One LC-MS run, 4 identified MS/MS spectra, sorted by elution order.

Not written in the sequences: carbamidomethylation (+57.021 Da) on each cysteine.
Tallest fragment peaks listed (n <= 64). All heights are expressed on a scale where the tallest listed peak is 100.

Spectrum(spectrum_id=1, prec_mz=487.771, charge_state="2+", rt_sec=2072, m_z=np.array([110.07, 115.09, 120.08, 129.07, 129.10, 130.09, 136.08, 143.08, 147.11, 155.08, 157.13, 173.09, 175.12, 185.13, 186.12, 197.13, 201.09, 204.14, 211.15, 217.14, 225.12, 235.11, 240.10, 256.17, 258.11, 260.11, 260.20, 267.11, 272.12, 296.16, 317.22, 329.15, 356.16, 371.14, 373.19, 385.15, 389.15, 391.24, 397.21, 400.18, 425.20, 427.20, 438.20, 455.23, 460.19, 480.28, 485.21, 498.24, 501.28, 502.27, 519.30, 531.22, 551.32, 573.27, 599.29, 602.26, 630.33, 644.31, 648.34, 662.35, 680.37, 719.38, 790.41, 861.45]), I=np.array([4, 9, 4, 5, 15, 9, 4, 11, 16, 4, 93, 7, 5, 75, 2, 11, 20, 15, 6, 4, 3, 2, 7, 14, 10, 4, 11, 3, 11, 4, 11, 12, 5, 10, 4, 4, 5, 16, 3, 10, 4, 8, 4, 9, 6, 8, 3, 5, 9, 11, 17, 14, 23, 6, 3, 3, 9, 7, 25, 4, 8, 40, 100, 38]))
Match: LAAAEQMLK
How sure: 0.99
Runners-up: -
Bond coverage: 8 of 8 | Measured neutral mass: 973.527 Da | Stretches of unproven order: none
What each peak is:
m/z 790.41: y(7)
m/z 157.13: a(2)
m/z 185.13: b(2)
m/z 719.38: y(6)
m/z 861.45: y(8)
m/z 648.34: y(5)
m/z 201.09: int AE
m/z 519.30: y(4)
m/z 391.24: y(3)
m/z 147.11: y(1)
m/z 129.10: y(1)-H2O
m/z 256.17: b(3)
m/z 329.15: int AEQ
m/z 272.12: int AAE
m/z 143.08: int AA
m/z 260.20: y(2)
m/z 502.27: y(4)-NH3
m/z 258.11: int EQ
m/z 371.14: int EQM-H2O
m/z 400.18: int AAEQ
m/z 130.09: y(1)-NH3
m/z 115.09: int AA-CO
m/z 501.28: y(4)-H2O
m/z 630.33: y(5)-H2O
m/z 173.09: int AE-CO
m/z 240.10: int EQ-H2O
m/z 389.15: int EQM
m/z 373.19: int QML
m/z 260.11: int QM

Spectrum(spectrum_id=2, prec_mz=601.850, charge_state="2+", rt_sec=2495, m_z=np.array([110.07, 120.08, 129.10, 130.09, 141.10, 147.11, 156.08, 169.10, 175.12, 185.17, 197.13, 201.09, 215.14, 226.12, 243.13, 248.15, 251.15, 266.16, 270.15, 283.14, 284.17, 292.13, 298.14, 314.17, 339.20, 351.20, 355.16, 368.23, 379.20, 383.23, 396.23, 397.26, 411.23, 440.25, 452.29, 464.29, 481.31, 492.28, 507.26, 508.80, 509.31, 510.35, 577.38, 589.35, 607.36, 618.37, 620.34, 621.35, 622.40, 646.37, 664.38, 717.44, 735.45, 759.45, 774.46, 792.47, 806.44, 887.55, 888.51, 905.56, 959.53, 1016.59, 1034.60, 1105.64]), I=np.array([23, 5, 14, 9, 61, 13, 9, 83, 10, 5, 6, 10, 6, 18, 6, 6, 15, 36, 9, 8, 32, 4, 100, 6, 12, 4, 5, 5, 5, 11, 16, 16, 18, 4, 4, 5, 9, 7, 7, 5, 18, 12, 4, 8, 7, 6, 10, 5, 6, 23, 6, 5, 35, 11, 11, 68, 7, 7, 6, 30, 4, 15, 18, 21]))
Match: PAELGPQLLHK
How sure: 0.99
Runners-up: -
Bond coverage: 9 of 10 | Protein match: COMM domain-containing protein 8 (COMMD8, Q9NX08) | Measured neutral mass: 1201.685 Da | Stretches of unproven order: P6-Q7
What each peak is:
m/z 298.14: b(3)
m/z 169.10: b(2)
m/z 792.47: y(7)
m/z 141.10: a(2)
m/z 266.16: y(2)-H2O
m/z 735.45: y(6)
m/z 284.17: y(2)
m/z 905.56: y(8)
m/z 110.07: immonium H
m/z 1105.64: y(10)
m/z 411.23: b(4)
m/z 226.12: int PQ
m/z 1034.60: y(9)
m/z 396.23: int LGPQ
m/z 397.26: y(3)
m/z 1016.59: y(9)-H2O
m/z 251.15: int LH
m/z 129.10: y(1)-H2O
m/z 147.11: y(1)
m/z 339.20: int PQL
m/z 510.35: y(4)
m/z 383.23: a(4)
m/z 201.09: int AE
m/z 270.15: a(3)
m/z 130.09: y(1)-NH3
m/z 283.14: int GPQ
m/z 589.35: int PQLLH
m/z 806.44: b(8)
m/z 215.14: int EL-CO
m/z 243.13: int EL
m/z 314.17: int AEL
m/z 368.23: y(6)++
m/z 508.80: y(9)-H2O++
m/z 452.29: int PQLL

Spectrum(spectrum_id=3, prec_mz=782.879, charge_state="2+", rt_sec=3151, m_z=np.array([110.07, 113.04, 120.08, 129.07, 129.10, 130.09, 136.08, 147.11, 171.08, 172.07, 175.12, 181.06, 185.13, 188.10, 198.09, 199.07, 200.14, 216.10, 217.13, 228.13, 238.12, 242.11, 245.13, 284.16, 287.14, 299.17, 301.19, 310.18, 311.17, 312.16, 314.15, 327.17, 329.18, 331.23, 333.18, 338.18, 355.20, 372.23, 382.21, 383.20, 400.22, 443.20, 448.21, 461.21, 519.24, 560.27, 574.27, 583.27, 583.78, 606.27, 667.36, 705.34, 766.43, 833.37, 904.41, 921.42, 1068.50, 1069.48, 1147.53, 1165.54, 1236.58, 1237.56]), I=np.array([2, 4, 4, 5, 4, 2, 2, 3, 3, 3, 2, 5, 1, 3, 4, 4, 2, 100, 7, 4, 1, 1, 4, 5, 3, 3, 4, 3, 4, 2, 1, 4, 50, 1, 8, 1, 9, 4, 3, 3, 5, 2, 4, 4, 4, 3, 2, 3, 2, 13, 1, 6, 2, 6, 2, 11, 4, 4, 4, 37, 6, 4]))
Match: TNLAPFSEVSADGEK
How sure: 0.99
Runners-up: -
Bond coverage: 11 of 14 | Measured neutral mass: 1563.743 Da | Stretches of unproven order: T1-N2, S7-E8, G13-E14
What each peak is:
m/z 216.10: b(2)
m/z 329.18: b(3)
m/z 1165.54: y(11)
m/z 606.27: y(6)
m/z 921.42: y(9)
m/z 333.18: y(3)
m/z 217.13: int PF-CO
m/z 705.34: y(7)
m/z 1236.58: y(12)
m/z 400.22: b(4)
m/z 448.21: y(4)
m/z 199.07: b(2)-NH3
m/z 120.08: immonium F
m/z 1068.50: y(10)
m/z 198.09: b(2)-H2O
m/z 1147.53: y(11)-H2O
m/z 311.17: b(3)-H2O
m/z 461.21: int PFSE
m/z 372.23: a(4)
m/z 228.13: int NL
m/z 245.13: int PF
m/z 301.19: a(3)
m/z 129.10: y(1)-H2O
m/z 519.24: y(5)
m/z 299.17: int NLA
m/z 188.10: a(2)
m/z 560.27: int PFSEV
m/z 382.21: b(4)-H2O
m/z 147.11: y(1)
m/z 383.20: b(4)-NH3
m/z 312.16: b(3)-NH3
m/z 130.09: y(1)-NH3
m/z 574.27: y(11)-H2O++
m/z 200.14: int NL-CO
m/z 185.13: int LA

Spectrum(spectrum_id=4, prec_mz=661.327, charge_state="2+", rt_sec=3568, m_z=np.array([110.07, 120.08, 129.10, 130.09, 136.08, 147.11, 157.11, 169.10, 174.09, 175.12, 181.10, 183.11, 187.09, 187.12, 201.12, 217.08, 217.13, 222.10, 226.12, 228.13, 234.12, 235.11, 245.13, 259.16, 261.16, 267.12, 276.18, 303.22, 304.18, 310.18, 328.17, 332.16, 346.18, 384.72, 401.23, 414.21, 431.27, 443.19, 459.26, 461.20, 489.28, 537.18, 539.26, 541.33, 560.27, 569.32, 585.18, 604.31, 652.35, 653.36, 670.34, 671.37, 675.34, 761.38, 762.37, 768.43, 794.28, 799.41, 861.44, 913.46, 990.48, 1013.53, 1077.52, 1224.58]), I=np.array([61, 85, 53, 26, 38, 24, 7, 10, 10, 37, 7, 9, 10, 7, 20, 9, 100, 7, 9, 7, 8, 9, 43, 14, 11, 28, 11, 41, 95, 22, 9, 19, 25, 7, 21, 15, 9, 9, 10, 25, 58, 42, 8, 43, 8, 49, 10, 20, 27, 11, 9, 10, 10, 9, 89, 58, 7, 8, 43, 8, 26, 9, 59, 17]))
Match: PFSEVSADGEKR
How sure: 0.99
Runners-up: -
Bond coverage: 10 of 11 | Measured neutral mass: 1320.639 Da | Stretches of unproven order: G9-E10
What each peak is:
m/z 217.13: a(2)
m/z 762.37: y(7)
m/z 120.08: immonium F
m/z 1077.52: y(10)
m/z 489.28: y(4)
m/z 245.13: b(2)
m/z 861.44: y(8)
m/z 303.22: y(2)
m/z 175.12: y(1)
m/z 990.48: y(9)
m/z 461.20: b(4)
m/z 604.31: y(5)
m/z 332.16: b(3)
m/z 1224.58: y(11)
m/z 675.34: y(6)
m/z 443.19: b(4)-H2O
m/z 217.08: int SE
m/z 235.11: int FS
m/z 539.26: y(10)++
m/z 560.27: b(5)
m/z 157.11: y(1)-H2O

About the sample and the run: Species sampled: Homo sapiens. Which fragmentation method? HCD.